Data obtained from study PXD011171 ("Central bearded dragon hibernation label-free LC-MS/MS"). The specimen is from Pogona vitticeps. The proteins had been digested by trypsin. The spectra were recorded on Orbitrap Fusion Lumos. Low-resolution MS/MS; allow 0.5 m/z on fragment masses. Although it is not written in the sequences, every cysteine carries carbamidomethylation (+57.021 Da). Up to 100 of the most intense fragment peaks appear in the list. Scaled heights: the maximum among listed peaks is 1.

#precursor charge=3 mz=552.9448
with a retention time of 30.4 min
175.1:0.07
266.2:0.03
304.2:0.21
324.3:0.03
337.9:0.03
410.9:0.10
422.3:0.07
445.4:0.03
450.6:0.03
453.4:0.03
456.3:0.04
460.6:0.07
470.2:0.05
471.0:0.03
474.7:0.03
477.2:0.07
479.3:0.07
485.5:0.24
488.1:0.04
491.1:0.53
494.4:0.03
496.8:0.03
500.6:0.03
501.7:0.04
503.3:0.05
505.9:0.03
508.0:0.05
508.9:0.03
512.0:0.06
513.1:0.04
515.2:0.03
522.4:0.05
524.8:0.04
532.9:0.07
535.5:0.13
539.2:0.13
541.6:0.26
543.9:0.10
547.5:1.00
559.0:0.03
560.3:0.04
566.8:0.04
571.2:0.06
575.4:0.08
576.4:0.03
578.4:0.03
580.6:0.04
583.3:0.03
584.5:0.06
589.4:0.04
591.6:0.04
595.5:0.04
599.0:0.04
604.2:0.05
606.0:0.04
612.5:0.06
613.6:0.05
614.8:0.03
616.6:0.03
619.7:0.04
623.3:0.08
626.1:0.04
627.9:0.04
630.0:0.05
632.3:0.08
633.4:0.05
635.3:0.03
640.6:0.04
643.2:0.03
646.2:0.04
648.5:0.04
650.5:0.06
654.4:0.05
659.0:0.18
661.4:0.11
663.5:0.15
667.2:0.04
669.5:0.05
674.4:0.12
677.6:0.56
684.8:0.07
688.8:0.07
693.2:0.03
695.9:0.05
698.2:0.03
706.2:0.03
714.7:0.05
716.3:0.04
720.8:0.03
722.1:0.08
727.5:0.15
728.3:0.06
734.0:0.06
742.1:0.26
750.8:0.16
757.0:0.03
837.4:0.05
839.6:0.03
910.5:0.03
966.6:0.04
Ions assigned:
* 175.1 = y1+
* 304.2 = y2+
* 491.1 = y12+++
* 575.4 = y9++ or b10-H2O++
* 632.3 = y10++
* 674.4 = y6+
* 677.6 = b12++
* 742.1 = b13++
* 837.4 = y7+
Suggested sequence: GEHALRRYPSGEER - firm, 99%
Modified residues: none
Elemental formula: C69H109N25O23
Matched intensity: 24%
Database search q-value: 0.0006
From protein: NADH dehydrogenase [ubiquinone] iron-sulfur protein 8, mitochondrial (NDUFS8, A0ABM5F7U3)
Precursor neutral mass: 1655.813 Da
Order not fixed by the main ion series: G1-E2, H3-A4, L5-R7, P9-E12